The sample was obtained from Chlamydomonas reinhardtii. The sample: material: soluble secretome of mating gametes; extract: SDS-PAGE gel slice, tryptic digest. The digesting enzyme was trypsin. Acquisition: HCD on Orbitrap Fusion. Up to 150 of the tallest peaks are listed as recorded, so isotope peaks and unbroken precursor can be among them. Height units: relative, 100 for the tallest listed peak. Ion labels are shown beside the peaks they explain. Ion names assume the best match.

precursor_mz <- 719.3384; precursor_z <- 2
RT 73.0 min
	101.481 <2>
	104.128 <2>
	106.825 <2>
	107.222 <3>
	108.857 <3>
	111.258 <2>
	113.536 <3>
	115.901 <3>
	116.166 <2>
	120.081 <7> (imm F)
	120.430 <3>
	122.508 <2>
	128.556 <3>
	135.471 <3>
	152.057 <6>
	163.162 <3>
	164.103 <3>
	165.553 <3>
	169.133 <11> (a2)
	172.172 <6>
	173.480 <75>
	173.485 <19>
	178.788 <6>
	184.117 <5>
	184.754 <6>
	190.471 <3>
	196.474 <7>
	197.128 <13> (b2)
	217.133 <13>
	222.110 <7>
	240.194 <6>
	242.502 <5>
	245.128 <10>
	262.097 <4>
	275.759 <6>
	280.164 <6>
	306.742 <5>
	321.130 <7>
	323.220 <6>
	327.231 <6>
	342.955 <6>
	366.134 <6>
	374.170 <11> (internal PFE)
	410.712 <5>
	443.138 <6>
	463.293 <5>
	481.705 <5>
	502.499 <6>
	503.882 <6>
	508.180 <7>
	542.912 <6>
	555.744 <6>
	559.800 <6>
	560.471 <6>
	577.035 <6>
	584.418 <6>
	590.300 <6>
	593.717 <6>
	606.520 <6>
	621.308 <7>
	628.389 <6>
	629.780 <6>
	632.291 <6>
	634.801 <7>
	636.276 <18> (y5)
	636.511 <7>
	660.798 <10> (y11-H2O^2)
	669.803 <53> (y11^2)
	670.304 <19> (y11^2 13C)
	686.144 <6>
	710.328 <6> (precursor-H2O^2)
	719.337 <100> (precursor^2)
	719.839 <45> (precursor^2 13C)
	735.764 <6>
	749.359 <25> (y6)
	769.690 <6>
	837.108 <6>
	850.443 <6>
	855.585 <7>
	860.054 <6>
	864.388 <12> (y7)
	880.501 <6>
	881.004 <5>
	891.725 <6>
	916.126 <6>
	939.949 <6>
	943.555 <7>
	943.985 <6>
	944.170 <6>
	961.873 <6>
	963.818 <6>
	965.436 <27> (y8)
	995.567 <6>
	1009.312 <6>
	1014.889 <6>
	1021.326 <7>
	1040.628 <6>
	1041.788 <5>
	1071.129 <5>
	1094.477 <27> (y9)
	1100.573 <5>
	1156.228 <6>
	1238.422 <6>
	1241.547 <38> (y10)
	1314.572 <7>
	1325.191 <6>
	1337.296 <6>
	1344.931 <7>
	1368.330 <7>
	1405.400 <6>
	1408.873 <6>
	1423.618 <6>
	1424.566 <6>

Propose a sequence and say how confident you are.
VPFETDLAETC(cam)R
Probability correct: 0.99

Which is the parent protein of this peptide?
NADP-dependent oxidoreductase domain-containing protein (CHLRE_10g461900v5, A0A2K3DBZ5), residues 259 to 270.

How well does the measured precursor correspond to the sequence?
Using the theoretical m/z of 719.3376, one obtains an error of +1.2 ppm.

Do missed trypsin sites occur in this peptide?
No, none.

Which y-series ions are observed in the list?
y5, y6, y7, y8, y9, y10 and y11.